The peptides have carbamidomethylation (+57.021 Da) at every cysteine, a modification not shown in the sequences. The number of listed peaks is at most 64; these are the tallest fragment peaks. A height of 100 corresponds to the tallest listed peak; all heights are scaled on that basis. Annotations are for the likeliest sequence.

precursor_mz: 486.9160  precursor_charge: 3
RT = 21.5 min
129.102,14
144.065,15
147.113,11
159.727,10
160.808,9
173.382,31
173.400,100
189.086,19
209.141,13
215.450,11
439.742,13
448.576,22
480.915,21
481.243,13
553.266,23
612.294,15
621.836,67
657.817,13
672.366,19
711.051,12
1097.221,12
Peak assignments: y1-H2O at 129.102; y1 at 147.113; a2 at 189.086; y12(3+) at 448.576; prec-H2O(3+) at 480.915; prec-NH3(3+) at 481.243; y5 at 553.266; y11(2+) at 621.836; b6 at 672.366
Sequences that fit:
1. DTSLRVPHGEYGK 90%
Molecular formula: C63H99N19O21; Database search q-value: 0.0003; Observed mass: 1457.726 Da; Order not shown by the fragments: S3-V6, P7-H8, G9-G12

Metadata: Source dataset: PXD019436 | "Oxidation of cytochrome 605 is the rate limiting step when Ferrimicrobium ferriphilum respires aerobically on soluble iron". Taxon: Ferrimicrobium acidiphilum DSM 19497. Recorded for this sample: run type: fraction series; strain: DSM 19497; material: cells; fraction: basic reverse phase fraction 06. The proteins were cleaved with trypsin. Run on Orbitrap Fusion, fragmented with HCD.